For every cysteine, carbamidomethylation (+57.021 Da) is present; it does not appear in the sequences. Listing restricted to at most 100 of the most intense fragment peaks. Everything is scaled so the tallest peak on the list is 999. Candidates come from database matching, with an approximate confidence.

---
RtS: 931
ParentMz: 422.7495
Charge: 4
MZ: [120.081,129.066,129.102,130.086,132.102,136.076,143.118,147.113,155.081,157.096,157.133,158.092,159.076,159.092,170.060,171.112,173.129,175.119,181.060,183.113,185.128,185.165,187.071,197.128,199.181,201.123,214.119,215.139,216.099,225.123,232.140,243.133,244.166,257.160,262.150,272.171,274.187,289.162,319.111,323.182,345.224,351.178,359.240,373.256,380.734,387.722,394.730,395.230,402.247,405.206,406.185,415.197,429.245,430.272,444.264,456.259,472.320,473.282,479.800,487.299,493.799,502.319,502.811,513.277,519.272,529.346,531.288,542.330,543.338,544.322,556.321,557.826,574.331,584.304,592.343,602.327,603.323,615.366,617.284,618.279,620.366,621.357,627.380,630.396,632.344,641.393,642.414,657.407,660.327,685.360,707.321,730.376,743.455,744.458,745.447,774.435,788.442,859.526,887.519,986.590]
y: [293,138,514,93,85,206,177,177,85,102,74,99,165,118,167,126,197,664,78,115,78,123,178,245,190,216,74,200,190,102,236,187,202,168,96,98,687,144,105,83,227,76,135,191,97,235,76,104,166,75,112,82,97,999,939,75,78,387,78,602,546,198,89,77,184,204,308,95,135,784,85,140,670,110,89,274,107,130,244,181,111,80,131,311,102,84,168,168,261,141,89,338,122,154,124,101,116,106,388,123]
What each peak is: a2 = 129.10 | b2 = 157.10 | y1-NH3 = 158.09 | y1 = 175.12 | b3 = 214.12 | y2-NH3 = 257.16 | y2 = 274.19 | a4 = 323.18 | b4 = 351.18 | y3 = 373.26 | b8(2+) = 387.72 | b9(2+) = 444.26 | y5 = 487.30 | b10(2+) = 493.80 | y6-H2O = 556.32 | b11(2+) = 557.83 | y6 = 574.33 | b12-H2O(2+) = 592.34 | b6 = 620.37 | y7-NH3 = 685.36 | b8 = 774.44 | a9 = 859.53 | b9 = 887.52 | b10 = 986.59
Best candidate: VGGHLRPGIVQSGGVVR
Reliability: confident, 99%
Alternative assignments: none in contention
Modified residues: none | Explained intensity: 35% | From protein: Basement membrane-specific heparan sulfate proteoglycan core protein (HSPG2, P98160) | Position in protein: 3525-3541 | Species: Homo sapiens

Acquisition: Taxon: Homo sapiens. Sample details: material: dermis (de-epithelialized skin); extract: 0.5 M sodium chloride (loosely bound ECM fraction). For digestion, trypsin was used. The data come from Q Exactive.